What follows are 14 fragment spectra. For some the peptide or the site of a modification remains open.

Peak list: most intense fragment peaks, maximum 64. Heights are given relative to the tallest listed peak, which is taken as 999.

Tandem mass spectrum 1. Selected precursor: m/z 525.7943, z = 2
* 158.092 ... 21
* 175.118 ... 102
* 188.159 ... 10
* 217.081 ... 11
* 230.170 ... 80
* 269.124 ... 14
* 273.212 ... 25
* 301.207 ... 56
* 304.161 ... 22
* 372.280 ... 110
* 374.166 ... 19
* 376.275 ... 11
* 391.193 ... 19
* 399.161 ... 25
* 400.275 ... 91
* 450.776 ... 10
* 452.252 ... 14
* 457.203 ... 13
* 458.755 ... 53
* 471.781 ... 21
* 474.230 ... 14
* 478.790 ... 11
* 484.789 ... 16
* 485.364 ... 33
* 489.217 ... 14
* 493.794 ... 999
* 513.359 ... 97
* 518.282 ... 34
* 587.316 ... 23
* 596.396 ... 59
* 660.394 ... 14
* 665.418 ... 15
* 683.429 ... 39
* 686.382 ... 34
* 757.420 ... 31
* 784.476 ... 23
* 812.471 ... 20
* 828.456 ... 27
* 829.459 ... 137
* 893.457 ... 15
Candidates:
1. [TMT6plex]-AVLM[Oxidation]SER, near certain
Mass error: -0.2 ppm
Species: Mus musculus
Measured neutral mass: 1049.574 Da
Fragment matches: 493.794 [parent-CH4SO++] | 372.280 [a2] | 175.118 [y1] | 513.359 [b3] | 400.275 [b2] | 230.170 [intact tag] | 596.396 [b4-CH4SO] | 301.207 [b1] | 683.429 [b5-CH4SO] | 686.382 [y6-CH4SO] | 485.364 [a3] | 273.212 [a1] | 587.316 [y5-CH4SO] | 304.161 [y2] | 158.092 [y1-NH3] | 812.471 [b6-CH4SO] | 374.166 [y3-NH3] | 391.193 [y3] | 660.394 [b4] | 474.230 [y4-CH4SO]

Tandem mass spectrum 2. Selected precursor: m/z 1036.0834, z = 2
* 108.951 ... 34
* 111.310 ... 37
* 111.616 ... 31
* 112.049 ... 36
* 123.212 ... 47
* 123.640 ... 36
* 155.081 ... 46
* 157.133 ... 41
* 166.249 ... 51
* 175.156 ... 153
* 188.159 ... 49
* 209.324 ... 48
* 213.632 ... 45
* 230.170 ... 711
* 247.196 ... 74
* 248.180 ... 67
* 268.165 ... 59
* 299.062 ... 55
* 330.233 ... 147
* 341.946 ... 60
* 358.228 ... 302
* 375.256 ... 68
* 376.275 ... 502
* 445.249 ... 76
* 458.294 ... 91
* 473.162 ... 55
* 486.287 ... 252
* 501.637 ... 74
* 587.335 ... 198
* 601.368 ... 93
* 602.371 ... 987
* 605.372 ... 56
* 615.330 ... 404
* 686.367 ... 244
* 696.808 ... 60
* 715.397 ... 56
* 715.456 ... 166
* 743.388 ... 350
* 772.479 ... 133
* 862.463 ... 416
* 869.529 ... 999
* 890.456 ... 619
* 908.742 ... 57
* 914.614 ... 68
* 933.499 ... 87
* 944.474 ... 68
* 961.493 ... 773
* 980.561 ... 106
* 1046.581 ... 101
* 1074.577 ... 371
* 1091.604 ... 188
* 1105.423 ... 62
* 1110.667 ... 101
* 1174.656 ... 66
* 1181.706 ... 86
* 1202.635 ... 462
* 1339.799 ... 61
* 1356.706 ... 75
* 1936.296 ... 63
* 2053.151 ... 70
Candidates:
1. [TMT6plex]-QQEAGFALQPGLPEK[TMT6plex], near certain
Mass error: +0.3 ppm
Species: Mus musculus
Measured neutral mass: 2070.152 Da
Fragment matches: 869.529 [y6] | 602.371 [y3] | 961.493 [b7] | 230.170 [intact tag] | 890.456 [b6] | 376.275 [y1] | 1202.635 [b9] | 862.463 [a6] | 615.330 [b3] | 1074.577 [b8] | 743.388 [b5] | 358.228 [b1] | 486.287 [b2] | 686.367 [b4] | 587.335 [a3] | 715.456 [y4] | 330.233 [a1] | 772.479 [y5] | 980.561 [y7-NH3] | 1046.581 [a8] | 1110.667 [y8] | 458.294 [a2] | 933.499 [a7] | 1181.706 [y9] | 1356.706 [b11] | 944.474 [b7-NH3] | 268.165 [internal-PGL] | 715.397 [a5] | 155.081 [internal-PG]

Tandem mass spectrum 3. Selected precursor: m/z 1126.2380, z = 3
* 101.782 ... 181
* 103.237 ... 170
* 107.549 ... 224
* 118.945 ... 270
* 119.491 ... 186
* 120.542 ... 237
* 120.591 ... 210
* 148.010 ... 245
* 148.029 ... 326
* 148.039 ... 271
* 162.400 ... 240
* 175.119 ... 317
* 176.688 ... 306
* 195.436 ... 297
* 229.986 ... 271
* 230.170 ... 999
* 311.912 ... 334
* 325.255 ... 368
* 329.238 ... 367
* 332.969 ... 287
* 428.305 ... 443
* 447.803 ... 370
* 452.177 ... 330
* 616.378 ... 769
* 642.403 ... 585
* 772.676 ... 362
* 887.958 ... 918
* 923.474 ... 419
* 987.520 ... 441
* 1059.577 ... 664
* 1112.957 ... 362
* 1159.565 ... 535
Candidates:
1. [TMT6plex]-VVVDSEEK[TMT6plex]EEGDALEDDGTLGDIQVTR, very likely
Mass error: -0.4 ppm
Species: Mus musculus
Measured neutral mass: 3375.692 Da
Fragment matches: 230.170 [intact tag] | 887.958 [b12++] | 616.378 [y5] | 1059.577 [y10] | 642.403 [b4] | 1159.565 [b17++] | 428.305 [b2] | 987.520 [b7] | 923.474 [b13++] | 329.238 [b1] | 175.119 [y1]

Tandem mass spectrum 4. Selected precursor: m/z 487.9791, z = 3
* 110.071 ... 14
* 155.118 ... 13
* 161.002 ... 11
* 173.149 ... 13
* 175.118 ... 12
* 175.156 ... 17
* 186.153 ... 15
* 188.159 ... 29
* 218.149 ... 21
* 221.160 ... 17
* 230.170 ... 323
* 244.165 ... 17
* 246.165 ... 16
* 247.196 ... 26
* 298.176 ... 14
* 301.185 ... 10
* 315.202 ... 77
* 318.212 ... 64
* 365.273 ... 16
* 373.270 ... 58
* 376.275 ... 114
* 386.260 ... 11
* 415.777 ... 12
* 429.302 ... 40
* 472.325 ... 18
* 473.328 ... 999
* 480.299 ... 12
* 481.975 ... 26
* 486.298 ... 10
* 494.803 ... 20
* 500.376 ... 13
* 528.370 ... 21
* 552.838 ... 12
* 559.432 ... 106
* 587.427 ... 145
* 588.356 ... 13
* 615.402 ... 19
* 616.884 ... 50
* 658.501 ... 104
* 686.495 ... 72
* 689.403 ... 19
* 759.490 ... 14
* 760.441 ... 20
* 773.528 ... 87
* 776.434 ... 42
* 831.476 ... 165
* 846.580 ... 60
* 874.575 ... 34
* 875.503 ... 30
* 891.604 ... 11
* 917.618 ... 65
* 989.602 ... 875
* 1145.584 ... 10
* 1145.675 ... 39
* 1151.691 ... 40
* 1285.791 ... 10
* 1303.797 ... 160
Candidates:
1. [TMT6plex]-K[TMT6plex]SVTDPK[TMT6plex], likely
2. [TMT6plex]-K[TMT6plex]VSTDPK[TMT6plex], long shot
Measured neutral mass: 1460.915 Da
Fragment matches, taking the likeliest candidate: 473.328 [y2] | 989.602 [b5] | 230.170 [intact tag] | 587.427 [b1] | 376.275 [y1] | 559.432 [a1] | 773.528 [b3] | 846.580 [a4] | 874.575 [b4] | 875.503 [y6] | 481.975 [parent-H2O+++] | 689.403 [y4] | 588.356 [y3] | 486.298 [b5-H2O++]

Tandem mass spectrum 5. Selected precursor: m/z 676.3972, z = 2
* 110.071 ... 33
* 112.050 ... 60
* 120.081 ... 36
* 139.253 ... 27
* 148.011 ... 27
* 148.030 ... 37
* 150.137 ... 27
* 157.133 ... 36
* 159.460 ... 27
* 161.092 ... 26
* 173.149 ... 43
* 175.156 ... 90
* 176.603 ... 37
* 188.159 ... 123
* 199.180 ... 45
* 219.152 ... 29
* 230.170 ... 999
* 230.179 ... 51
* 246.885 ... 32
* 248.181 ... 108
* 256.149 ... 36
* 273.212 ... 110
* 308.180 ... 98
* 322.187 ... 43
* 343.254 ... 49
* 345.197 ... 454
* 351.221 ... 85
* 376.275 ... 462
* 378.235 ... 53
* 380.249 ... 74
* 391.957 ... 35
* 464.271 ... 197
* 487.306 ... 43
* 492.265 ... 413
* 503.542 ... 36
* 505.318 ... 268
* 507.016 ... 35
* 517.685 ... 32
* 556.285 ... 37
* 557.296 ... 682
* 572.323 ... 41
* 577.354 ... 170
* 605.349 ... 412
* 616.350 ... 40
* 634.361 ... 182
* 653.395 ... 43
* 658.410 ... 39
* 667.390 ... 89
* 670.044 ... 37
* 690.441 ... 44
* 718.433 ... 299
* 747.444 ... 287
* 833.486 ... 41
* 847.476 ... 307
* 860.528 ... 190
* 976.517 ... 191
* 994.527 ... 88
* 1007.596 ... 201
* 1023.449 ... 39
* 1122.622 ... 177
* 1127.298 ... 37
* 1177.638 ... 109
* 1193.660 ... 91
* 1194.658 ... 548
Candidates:
1. [TMT6plex]-DFLLEEK[TMT6plex], near certain
Mass error: -0.2 ppm
Species: Mus musculus
Measured neutral mass: 1350.780 Da
Fragment matches: 230.170 [intact tag] | 376.275 [y1] | 345.197 [b1] | 492.265 [b2] | 605.349 [b3] | 847.476 [b5] | 718.433 [b4] | 747.444 [y4] | 505.318 [y2] | 1007.596 [y6] | 464.271 [a2] | 976.517 [b6] | 860.528 [y5] | 634.361 [y3] | 577.354 [a3] | 667.390 [parent-H2O++] | 690.441 [a4] | 487.306 [y2-H2O] | 616.350 [y3-H2O] | 120.081 [Imm-F]

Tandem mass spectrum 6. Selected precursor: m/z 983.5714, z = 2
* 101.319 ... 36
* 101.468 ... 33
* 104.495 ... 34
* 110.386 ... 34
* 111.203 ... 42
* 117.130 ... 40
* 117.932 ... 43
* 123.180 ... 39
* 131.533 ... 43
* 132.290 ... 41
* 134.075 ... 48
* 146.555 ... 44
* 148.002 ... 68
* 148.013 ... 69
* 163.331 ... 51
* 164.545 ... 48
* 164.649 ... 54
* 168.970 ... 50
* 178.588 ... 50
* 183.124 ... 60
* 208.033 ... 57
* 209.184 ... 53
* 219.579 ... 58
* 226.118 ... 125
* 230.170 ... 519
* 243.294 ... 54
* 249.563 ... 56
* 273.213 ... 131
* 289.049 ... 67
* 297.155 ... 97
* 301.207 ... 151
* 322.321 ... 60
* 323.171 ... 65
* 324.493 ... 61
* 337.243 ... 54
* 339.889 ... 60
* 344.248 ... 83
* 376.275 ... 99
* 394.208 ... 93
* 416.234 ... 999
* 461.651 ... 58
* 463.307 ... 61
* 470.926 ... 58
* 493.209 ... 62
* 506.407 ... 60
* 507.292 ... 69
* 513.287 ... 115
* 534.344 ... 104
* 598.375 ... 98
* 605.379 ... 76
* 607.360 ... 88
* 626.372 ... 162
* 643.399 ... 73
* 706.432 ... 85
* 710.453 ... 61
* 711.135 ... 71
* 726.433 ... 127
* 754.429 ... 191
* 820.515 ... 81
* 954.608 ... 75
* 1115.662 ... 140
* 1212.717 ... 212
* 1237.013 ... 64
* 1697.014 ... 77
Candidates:
1. [TMT6plex]-ADPLQPPQALTAASK[TMT6plex], near certain
Mass error: -0.9 ppm
Measured neutral mass: 1965.128 Da
Fragment matches: 416.234 [b2] | 230.170 [intact tag] | 1212.717 [y10] | 754.429 [b5] | 626.372 [b4] | 301.207 [b1] | 1115.662 [y9] | 273.213 [a1] | 726.433 [a5] | 226.118 [internal-QP] | 513.287 [b3] | 534.344 [y3] | 376.275 [y1] | 598.375 [a4] | 297.155 [internal-PQA] | 394.208 [internal-PPQA] | 706.432 [y5] | 605.379 [y4] | 507.292 [internal-PPQAL] | 323.171 [internal-QPP] | 463.307 [y2]

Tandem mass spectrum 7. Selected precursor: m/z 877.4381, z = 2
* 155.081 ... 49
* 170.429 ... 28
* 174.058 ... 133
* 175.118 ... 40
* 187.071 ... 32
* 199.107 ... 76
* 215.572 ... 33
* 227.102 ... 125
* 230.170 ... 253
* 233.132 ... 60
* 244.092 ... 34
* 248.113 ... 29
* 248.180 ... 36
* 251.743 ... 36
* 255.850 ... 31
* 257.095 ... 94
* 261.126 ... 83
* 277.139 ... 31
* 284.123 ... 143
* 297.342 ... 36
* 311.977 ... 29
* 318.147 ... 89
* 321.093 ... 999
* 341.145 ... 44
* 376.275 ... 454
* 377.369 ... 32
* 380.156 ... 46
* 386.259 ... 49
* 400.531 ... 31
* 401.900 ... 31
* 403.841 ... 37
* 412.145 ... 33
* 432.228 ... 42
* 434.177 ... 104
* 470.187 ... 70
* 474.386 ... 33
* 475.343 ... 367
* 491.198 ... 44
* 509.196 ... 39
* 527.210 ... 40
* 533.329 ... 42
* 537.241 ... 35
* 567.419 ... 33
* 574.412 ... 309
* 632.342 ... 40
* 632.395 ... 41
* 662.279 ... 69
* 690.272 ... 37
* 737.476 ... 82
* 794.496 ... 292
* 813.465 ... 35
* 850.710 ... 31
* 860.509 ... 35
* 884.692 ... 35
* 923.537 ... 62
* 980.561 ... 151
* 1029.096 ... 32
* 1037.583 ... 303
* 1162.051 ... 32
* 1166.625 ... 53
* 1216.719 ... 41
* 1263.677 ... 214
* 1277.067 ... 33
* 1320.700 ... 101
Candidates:
1. [Acetyl]-MM[Oxidation]LGPEGGEGYVVK[TMT6plex], very likely
Mass error: -0.7 ppm
Species: Mus musculus
Measured neutral mass: 1752.862 Da
Fragment matches: 321.093 [b2] | 376.275 [y1] | 475.343 [y2] | 574.412 [y3] | 1037.583 [y8] | 794.496 [y5] | 230.170 [intact tag] | 1263.677 [y10] | 980.561 [y7] | 284.123 [internal-GPE] | 174.058 [b1] | 227.102 [internal-PE] | 434.177 [b3] | 1320.700 [y11] | 257.095 [b2-CH4SO] | 318.147 [internal-M[Oxidation]LG] | 261.126 [internal-M[Oxidation]L] | 737.476 [y4] | 199.107 [internal-PE-CO] | 470.187 [internal-PEGGE] | 923.537 [y6] | 233.132 [internal-M[Oxidation]L-CO] | 1166.625 [y9] | 155.081 [internal-GP] | 341.145 [internal-GPEG] | 491.198 [b4] | 632.342 [y10++] | 527.210 [internal-PEGGEG] | 244.092 [internal-EGG] | 187.071 [internal-EG]

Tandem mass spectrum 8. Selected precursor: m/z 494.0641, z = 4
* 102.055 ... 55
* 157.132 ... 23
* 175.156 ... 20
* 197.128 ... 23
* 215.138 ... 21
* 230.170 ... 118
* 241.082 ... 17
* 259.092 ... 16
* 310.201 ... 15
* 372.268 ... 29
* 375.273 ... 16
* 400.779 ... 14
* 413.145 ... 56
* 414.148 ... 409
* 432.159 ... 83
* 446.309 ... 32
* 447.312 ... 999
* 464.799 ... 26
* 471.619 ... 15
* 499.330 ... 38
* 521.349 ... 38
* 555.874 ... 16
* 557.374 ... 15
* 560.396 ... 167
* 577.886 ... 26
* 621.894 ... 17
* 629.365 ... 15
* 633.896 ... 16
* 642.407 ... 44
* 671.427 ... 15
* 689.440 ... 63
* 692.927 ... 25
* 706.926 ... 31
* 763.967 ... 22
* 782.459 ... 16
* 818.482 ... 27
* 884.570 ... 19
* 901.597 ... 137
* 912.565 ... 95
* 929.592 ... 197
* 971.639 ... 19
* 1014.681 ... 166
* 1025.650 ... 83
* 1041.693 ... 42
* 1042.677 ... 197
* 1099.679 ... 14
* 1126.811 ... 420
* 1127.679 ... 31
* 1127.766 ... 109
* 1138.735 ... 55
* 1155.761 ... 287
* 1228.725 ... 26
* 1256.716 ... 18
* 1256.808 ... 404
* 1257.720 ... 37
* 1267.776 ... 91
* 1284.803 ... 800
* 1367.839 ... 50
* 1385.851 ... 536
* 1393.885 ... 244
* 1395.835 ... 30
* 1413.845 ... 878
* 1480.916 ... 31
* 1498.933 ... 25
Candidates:
1. [TMT6plex]-K[TMT6plex]RGEILEEIAK[TMT6plex], near certain
Mass error: -0.8 ppm
Species: Mus musculus
Measured neutral mass: 1972.227 Da
Fragment matches: 447.312 [y2] | 1413.845 [b8] | 1284.803 [b7] | 1385.851 [a8] | 1256.808 [a7] | 1155.761 [b6] | 929.592 [b4] | 1042.677 [b5] | 560.396 [y3] | 1014.681 [a5] | 901.597 [a4] | 230.170 [intact tag] | 1127.766 [a6] | 912.565 [b4-NH3] | 1267.776 [b7-NH3] | 1025.650 [b5-NH3] | 689.440 [y4] | 1138.735 [b6-NH3] | 102.055 [Imm-E] | 1395.835 [b8-H2O] | 372.268 [b2++] | 818.482 [y5] | 763.967 [b9++] | 241.082 [internal-EE-H2O] | 259.092 [internal-EE] | 633.896 [b7-H2O++] | 671.427 [y4-H2O] | 400.779 [b3++]

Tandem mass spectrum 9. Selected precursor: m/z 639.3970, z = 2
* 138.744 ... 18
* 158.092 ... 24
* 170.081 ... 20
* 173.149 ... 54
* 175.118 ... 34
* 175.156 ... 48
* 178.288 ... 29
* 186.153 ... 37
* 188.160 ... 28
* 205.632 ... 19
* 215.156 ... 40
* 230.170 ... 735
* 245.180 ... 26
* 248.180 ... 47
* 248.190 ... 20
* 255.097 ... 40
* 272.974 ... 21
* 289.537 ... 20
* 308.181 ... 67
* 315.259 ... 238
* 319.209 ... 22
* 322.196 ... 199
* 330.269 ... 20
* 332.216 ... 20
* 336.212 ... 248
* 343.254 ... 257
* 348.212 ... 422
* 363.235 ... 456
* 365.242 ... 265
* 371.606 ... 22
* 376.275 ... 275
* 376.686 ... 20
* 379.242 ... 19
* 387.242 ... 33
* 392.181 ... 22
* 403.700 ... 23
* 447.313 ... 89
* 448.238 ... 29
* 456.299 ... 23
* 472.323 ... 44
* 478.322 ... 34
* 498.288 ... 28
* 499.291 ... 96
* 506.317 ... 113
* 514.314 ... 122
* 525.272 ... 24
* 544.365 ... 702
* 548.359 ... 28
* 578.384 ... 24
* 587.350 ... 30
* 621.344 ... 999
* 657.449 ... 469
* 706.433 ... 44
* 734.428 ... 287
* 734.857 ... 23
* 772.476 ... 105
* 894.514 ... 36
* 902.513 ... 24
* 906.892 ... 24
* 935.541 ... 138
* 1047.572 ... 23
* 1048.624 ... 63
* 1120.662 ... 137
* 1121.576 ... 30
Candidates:
1. [TMT6plex]-LYDLPAK[TMT6plex], near certain
Mass error: -0.2 ppm
Species: Mus musculus
Measured neutral mass: 1276.779 Da
Fragment matches: 621.344 [b3] | 230.170 [intact tag] | 544.365 [y3] | 657.449 [y4] | 734.428 [b4] | 376.275 [y1] | 343.254 [b1] | 315.259 [a1] | 935.541 [y6] | 506.317 [b2] | 772.476 [y5] | 447.313 [y2] | 706.433 [a4] | 478.322 [a2] | 902.513 [b6] | 392.181 [internal-YDL]

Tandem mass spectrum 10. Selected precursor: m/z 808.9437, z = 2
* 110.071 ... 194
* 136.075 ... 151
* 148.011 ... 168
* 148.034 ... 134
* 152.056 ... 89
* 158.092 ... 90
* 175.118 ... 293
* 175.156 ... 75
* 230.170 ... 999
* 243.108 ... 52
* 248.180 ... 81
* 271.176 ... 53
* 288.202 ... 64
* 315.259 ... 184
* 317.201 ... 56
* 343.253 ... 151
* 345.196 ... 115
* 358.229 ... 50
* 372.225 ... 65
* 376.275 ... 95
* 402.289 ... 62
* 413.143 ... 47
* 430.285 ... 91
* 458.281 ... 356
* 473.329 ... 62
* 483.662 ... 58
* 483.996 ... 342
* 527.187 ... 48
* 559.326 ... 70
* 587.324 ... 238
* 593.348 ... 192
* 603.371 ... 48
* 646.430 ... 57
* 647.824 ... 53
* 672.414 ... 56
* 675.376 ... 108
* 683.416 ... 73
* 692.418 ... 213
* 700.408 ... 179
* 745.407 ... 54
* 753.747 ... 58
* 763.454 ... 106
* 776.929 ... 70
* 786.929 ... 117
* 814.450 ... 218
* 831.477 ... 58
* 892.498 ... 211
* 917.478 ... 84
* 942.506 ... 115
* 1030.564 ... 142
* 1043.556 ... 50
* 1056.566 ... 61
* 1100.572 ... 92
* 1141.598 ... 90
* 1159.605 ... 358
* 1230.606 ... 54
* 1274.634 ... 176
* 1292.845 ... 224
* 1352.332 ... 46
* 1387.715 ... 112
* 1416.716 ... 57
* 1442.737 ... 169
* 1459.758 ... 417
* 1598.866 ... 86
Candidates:
1. [TMT6plex]-LDELNQTGQTLR, near certain
Mass error: -0.2 ppm
Species: Mus musculus
Measured neutral mass: 1615.873 Da
Fragment matches: 230.170 [intact tag] | 1159.605 [y10] | 458.281 [b2] | 175.118 [y1] | 587.324 [b3] | 814.450 [b5] | 315.259 [a1] | 700.408 [b4] | 1274.634 [y11] | 343.253 [b1] | 1030.564 [y9] | 942.506 [b6] | 675.376 [y6] | 1100.572 [b8] | 430.285 [a2] | 158.092 [y1-NH3] | 1141.598 [y10-H2O] | 917.478 [y8] | 559.326 [a3] | 372.225 [y3-NH3] | 288.202 [y2] | 672.414 [a4] | 271.176 [y2-NH3] | 1043.556 [b7]

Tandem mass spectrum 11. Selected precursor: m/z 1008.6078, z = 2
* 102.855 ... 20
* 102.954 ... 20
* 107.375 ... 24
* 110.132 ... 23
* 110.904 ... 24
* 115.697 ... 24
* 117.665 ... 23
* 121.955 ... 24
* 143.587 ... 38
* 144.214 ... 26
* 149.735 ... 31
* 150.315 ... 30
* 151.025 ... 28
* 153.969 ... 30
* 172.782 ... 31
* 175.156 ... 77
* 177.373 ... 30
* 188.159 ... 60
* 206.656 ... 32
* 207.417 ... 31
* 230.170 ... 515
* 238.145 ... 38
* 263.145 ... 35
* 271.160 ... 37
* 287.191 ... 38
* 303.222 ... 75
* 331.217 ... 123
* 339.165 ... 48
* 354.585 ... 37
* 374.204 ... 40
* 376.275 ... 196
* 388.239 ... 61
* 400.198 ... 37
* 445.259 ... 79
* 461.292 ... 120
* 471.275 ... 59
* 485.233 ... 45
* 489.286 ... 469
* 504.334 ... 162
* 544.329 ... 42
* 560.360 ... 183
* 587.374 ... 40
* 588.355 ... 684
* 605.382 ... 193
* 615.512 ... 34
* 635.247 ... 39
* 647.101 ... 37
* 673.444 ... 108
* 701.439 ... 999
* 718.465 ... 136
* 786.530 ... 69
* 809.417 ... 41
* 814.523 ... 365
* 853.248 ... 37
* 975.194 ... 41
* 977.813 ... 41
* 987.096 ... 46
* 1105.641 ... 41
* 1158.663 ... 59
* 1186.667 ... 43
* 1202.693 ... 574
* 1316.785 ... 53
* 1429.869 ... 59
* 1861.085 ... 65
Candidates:
1. [TMT6plex]-TGTVLIPGTTQLTQK[TMT6plex], near certain
Mass error: -1.1 ppm
Species: Mus musculus
Measured neutral mass: 2015.201 Da
Fragment matches: 701.439 [b5] | 588.355 [b4] | 1202.693 [y9] | 230.170 [intact tag] | 489.286 [b3] | 814.523 [b6] | 376.275 [y1] | 605.382 [y3] | 560.360 [a4] | 504.334 [y2] | 718.465 [y4] | 331.217 [b1] | 461.292 [a3] | 673.444 [a5] | 303.222 [a1] | 786.530 [a6] | 388.239 [b2] | 471.275 [b3-H2O] | 485.233 [internal-PGTTQ] | 1105.641 [y8] | 587.374 [y3-H2O]

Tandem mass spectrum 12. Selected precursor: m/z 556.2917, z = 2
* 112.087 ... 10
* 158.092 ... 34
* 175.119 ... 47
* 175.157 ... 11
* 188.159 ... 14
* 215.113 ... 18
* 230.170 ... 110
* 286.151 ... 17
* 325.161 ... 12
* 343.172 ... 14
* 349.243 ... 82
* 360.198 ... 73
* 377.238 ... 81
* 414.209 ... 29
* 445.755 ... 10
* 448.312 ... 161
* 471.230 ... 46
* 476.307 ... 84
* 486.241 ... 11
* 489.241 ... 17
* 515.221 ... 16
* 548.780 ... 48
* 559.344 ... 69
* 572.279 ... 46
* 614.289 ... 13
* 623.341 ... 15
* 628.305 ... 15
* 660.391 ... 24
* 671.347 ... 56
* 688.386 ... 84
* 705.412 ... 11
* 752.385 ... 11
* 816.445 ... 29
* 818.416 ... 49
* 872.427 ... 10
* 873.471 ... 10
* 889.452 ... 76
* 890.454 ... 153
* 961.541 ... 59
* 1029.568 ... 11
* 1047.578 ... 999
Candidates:
1. [TMT6plex]-FVM[Oxidation]EQGR, near certain
Mass error: -0.6 ppm
Species: Mus musculus
Measured neutral mass: 1110.569 Da
Fragment matches: 448.312 [a2] | 230.170 [intact tag] | 476.307 [b2] | 688.386 [b4-CH4SO] | 349.243 [a1] | 377.238 [b1] | 360.198 [y3] | 559.344 [b3-CH4SO] | 671.347 [y6-CH4SO] | 175.119 [y1] | 471.230 [y4-H2O] | 572.279 [y5-CH4SO] | 158.092 [y1-NH3] | 816.445 [b5-CH4SO] | 215.113 [y2-NH3] | 489.241 [y4] | 623.341 [b3] | 343.172 [y3-NH3] | 752.385 [b4] | 873.471 [b6-CH4SO] | 112.087 [Imm-R-NH3]

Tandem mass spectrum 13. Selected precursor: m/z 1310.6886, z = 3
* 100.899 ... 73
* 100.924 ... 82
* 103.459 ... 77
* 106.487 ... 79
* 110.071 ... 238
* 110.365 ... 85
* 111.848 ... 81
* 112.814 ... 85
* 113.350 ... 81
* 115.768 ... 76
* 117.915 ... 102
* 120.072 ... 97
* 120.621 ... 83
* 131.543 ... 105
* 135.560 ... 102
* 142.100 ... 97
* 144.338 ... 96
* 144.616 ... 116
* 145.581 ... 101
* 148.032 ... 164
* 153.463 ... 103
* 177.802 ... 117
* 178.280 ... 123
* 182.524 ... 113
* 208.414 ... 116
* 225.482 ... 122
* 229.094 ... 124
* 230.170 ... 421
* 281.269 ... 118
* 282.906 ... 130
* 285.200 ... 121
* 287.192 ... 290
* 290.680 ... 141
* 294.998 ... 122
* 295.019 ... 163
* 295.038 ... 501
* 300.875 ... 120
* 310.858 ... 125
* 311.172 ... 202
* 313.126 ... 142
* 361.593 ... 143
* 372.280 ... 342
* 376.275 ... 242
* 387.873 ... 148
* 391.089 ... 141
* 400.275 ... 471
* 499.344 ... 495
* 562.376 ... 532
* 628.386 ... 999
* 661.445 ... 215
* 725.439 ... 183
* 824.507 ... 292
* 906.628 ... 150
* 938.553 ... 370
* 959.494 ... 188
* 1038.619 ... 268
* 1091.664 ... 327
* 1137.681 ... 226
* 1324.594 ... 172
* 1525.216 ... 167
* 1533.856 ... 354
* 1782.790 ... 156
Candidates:
1. [TMT6plex]-GLVEPVNVVDNGDGTHTVTYTPSQEGPYIVSVK[TMT6plex], very likely
Mass error: -0.6 ppm
Species: Mus musculus
Measured neutral mass: 3929.044 Da
Fragment matches: 628.386 [b4] | 562.376 [y3] | 499.344 [b3] | 400.275 [b2] | 230.170 [intact tag] | 938.553 [b7] | 372.280 [a2] | 1091.664 [y8] | 824.507 [b6] | 287.192 [b1] | 376.275 [y1] | 110.071 [Imm-H] | 661.445 [y4] | 311.172 [internal-PVN] | 725.439 [b5]

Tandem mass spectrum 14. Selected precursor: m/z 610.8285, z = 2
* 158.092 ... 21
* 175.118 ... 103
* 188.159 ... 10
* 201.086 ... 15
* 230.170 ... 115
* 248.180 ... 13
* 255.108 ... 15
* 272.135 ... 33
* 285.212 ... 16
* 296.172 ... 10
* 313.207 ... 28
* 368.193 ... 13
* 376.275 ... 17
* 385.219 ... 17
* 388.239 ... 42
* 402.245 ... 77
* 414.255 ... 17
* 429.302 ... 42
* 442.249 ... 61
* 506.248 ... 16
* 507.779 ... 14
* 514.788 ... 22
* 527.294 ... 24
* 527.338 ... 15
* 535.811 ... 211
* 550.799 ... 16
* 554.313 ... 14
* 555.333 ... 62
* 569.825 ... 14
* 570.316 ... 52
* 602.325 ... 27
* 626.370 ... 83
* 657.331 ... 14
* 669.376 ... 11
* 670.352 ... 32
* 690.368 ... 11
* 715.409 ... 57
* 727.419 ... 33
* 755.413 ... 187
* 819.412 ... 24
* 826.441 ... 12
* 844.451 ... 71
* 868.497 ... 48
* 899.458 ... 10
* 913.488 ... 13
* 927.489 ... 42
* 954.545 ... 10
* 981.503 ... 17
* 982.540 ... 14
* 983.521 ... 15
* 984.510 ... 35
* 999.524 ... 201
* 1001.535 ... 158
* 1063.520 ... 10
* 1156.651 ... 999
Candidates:
1. [TMT6plex]-M[Oxidation]EIAELNR, very likely
Mass error: -0.7 ppm
Measured neutral mass: 1219.642 Da
Fragment matches: 755.413 [b5-CH4SO] | 230.170 [intact tag] | 175.118 [y1] | 626.370 [b4-CH4SO] | 402.245 [y3] | 844.451 [y7] | 555.333 [b3-CH4SO] | 442.249 [b2-CH4SO] | 715.409 [y6] | 868.497 [b6-CH4SO] | 272.135 [y2-NH3] | 602.325 [y5] | 819.412 [b5] | 158.092 [y1-NH3] | 385.219 [y3-NH3] | 506.248 [b2] | 982.540 [b7-CH4SO] | 826.441 [y7-H2O] | 690.368 [b4]

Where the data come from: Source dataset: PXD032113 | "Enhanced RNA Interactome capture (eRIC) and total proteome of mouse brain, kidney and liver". The sample is from Mus musculus. Ex vivo enhanced RNA interactome capture (eRIC) was used to define the RNA-bound proteomes of mouse brain, kidney and liver, comparing UV-crosslinked organ cryosections with non-crosslinked controls and with the total proteome input. Digestion: trypsin. Acquired on Orbitrap Fusion Lumos.